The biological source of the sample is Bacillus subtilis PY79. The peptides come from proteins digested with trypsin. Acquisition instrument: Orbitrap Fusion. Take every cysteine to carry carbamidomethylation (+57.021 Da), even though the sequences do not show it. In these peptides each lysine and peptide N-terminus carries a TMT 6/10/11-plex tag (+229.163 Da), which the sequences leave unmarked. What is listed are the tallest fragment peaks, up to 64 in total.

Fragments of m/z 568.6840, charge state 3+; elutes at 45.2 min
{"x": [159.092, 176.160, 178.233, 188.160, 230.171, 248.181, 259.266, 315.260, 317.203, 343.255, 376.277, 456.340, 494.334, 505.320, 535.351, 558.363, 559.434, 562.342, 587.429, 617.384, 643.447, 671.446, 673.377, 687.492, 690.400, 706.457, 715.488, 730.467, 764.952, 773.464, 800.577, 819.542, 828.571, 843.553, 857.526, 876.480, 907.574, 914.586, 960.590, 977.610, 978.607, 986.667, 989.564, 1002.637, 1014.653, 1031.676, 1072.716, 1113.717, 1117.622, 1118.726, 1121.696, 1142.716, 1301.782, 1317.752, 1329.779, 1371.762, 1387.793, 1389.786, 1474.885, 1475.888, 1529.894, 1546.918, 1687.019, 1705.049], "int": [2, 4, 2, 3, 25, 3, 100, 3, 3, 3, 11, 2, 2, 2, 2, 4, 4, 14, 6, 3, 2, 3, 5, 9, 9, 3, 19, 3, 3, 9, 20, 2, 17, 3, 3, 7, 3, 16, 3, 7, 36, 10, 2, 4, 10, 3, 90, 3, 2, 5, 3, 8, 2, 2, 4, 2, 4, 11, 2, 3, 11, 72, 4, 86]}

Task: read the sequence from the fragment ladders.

For the precursor at m/z 568.6840 in charge state 3+, the neutral mass is 1703.030 Da.

From the C-terminus, the y series, with water plus one proton (19.018) as its origin:
y1 376.277: +357.259 = K(+229.16)
y2 505.320: +129.043 = E
y3 562.342: +57.022 = G
y4 690.400: +128.058 = Q
y5 876.480: +186.080 = W
y6 989.564: +113.084 = L/I
y7 1117.622: +128.058 = Q
Step from the last y ion to MH+: 586.42 = K(+229.16) with the terminal +229.16

b series, N-terminal end first, starting from the mass of a proton (1.007):
b1 587.429: +586.422 = K(+229.16) with the terminal +229.16
b2 715.488: +128.059 = Q
b3 828.571: +113.083 = L/I
b4 1014.653: +186.082 = W
b5 1142.716: +128.063 = Q
Whole peptide (MH+, less water) minus the last b ion: 543.31 = a gap (residues unknown)

Answer: the peptide is KQLWQGEK, with calculated mass 1703.034 Da. The masses do not tell L from I, so that choice is not read from the ladders.

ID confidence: 0.99
Peak labels: 159.092: imm(W); 230.171: tag ion; 376.277: y1; 505.320: y2; 559.434: a1; 562.342: y3; 587.429: b1; 673.377: y4-NH3; 687.492: a2; 690.400: y4; 715.488: b2; 800.577: a3; 828.571: b3; 876.480: y5; 989.564: y6; 1014.653: b4; 1117.622: y7; 1142.716: b5